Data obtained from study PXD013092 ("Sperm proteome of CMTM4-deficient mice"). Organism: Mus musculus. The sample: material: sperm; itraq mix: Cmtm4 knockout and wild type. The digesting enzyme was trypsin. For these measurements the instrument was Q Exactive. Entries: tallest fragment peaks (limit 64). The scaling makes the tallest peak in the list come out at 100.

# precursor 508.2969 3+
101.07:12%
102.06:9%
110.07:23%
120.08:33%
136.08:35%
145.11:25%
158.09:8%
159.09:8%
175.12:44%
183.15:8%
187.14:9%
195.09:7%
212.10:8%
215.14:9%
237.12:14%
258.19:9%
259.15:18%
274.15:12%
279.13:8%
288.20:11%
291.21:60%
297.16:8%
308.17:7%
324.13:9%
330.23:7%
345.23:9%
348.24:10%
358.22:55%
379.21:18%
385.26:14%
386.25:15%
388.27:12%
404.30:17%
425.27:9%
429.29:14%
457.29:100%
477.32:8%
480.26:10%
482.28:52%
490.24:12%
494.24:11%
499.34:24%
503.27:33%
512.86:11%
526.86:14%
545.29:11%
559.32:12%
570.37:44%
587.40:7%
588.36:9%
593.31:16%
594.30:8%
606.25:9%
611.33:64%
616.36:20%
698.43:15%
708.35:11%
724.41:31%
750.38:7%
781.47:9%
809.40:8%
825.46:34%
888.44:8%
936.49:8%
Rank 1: [iTRAQ4plex]-NVVLQTLEGHLR (confidence 0.99)
Theoretical neutral mass: 1521.8749 Da
Matched intensity: 56%
Cleavages seen: 11 of 11
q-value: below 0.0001
Species: Mus musculus
Order not fixed by the main ion series: none
Peak labels: 101.07 -> immonium Q, 102.06 -> immonium E, 110.07 -> immonium H, 145.11 -> whole tag, 158.09 -> y1-NH3, 175.12 -> y1, 187.14 -> internal-TL-CO, 195.09 -> internal-GH, 215.14 -> internal-TL, 259.15 -> b1, 288.20 -> y2, 297.16 -> y5-H2O(2+), 308.17 -> internal-GHL, 324.13 -> internal-EGH, 330.23 -> a2, 358.22 -> b2, 425.27 -> y3, 429.29 -> a3, 457.29 -> b3, 482.28 -> y4, 570.37 -> b4, 593.31 -> y5-H2O, 594.30 -> y5-NH3, 611.33 -> y5, 698.43 -> b5, 724.41 -> y6, 781.47 -> b6-H2O, 825.46 -> y7, 936.49 -> y8-NH3